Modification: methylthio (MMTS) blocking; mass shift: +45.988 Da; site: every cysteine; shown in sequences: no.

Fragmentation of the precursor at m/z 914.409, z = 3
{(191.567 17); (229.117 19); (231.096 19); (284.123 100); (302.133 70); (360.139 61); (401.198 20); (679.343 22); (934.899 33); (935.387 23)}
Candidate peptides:
1. DSVVTEEIPMTFMHGEDGSPSGYQK, 60%
Precursor neutral mass: 2740.205 Da
Peak assignments: y6 at 679.34, y17++ at 934.90, b3 at 302.13, b4 at 401.20, b3-H2O at 284.12, internal TE at 231.10, internal TEE at 360.14

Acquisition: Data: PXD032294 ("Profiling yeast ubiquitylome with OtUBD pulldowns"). Taxonomy: Saccharomyces cerevisiae. Digestion protease: trypsin. Measurements were performed with Q Exactive as the instrument.